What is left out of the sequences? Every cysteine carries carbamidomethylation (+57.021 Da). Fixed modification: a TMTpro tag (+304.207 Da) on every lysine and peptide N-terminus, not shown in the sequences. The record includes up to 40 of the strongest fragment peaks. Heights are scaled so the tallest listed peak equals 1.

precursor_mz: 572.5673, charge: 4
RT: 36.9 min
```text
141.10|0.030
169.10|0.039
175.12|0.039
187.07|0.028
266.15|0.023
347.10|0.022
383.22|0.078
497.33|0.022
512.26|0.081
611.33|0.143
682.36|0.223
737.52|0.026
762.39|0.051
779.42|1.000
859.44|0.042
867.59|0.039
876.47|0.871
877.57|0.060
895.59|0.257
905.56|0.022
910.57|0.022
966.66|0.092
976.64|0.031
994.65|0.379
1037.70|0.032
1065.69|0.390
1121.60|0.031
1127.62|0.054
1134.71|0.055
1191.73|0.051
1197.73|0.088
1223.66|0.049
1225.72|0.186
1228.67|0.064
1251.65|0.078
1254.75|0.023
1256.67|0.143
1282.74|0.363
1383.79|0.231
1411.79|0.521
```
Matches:
#1 KGTVACGEPPAVEHAR [0.99]
Calculated mass: 2286.2400 Da; Precursor mass error: +0.0 ppm; Intensity explained: 90%; Observed mass: 2286.240 Da; Residues whose order the peaks leave open: G2-T3, H14-A15
Assigned peaks:
175.12 y1
383.22 y3
512.26 y4
611.33 y5
682.36 y6
779.42 y7
876.47 y8
737.52 b1
895.59 b3
994.65 b4
1065.69 b5
1225.72 b6
1282.74 b7
1411.79 b8
762.39 y7-NH3
859.44 y8-NH3
877.57 b3-H2O
976.64 b4-H2O
867.59 a3
966.66 a4
1037.70 a5
1197.73 a6
1254.75 a7
1383.79 a8
141.10 int PA-CO
169.10 int PA
187.07 int GE
266.15 int PPA
347.10 int CGE

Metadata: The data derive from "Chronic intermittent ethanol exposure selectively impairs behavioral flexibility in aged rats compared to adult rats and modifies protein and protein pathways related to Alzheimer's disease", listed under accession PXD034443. The biological source of the sample is Rattus norvegicus. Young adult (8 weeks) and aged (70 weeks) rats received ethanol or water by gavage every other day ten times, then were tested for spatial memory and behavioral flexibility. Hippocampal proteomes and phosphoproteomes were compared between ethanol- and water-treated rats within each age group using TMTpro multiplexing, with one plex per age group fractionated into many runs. Conditions of this sample: material: hippocampus; time: young adult (8 weeks old at start); tmt mix: ethanol gavage and water gavage rats; fraction: 4. Proteolysis was carried out with trypsin. The mass spectrometer was Q Exactive HF.